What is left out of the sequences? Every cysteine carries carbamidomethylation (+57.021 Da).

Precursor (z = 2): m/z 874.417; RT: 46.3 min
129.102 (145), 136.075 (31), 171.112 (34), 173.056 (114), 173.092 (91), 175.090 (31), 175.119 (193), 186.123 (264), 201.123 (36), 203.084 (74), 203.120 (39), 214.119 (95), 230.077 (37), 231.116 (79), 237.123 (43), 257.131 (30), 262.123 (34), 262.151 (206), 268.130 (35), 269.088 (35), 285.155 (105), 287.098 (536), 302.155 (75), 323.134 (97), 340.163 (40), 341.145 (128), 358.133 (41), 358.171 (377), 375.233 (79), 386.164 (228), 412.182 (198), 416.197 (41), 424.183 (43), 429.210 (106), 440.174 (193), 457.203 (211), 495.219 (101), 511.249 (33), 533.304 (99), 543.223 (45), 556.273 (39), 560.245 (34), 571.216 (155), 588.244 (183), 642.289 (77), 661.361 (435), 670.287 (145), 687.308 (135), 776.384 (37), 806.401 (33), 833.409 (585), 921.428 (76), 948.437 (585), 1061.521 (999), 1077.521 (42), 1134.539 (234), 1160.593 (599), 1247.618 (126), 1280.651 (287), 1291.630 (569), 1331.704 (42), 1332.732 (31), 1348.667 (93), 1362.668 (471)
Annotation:
- y(10), 1061.521
- y(11), 1160.593
- y(8), 833.409
- y(9), 948.437
- y(12), 1291.630
- b(3), 287.098
- y(13), 1362.668
- y(6), 661.361
- a(4), 358.171
- NV-CO internal, 186.123
- b(4), 386.164
- b(5), 457.203
- y(2), 262.151
- b(5)-NH3, 440.174
- y(1), 175.119
- b(6), 588.244
- b(6)-NH3, 571.216
- b(7)-NH3, 670.287
- b(7), 687.308
- b(2), 173.056
- a(5), 429.210
- NVA internal, 285.155
- y(5), 533.304
- NV internal, 214.119
- MV internal, 231.116
- y(3), 375.233
- VAM internal, 302.155
- AM internal, 203.084
- GDQG internal, 358.133
- NVAM internal, 416.197
- MV-CO internal, 203.120
- y(7), 776.384
- DN internal, 230.077
- IS internal, 201.123
- b(3)-H2O, 269.088
- a(6), 560.245
- VA internal, 171.112
- AM-CO internal, 175.090
ID: GDNVAMVIN(+0.98)GDQGTISR [very high, 99%]
Cleavages seen: 14 of 16
Species: Escherichia coli
Neutral mass: 1746.819 Da
Order not shown by the fragments: G1-D2, G13-T14

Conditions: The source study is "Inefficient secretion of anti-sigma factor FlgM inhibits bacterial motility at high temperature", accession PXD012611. Taxonomy: Escherichia coli. Sample details: run type: fraction series; material: cells; pool: peptides of all growth temperatures (37°C and 42°C); extract: high pH reversed-phase peptide fraction. Digestion enzyme: trypsin. Measurements were performed with Q Exactive as the instrument.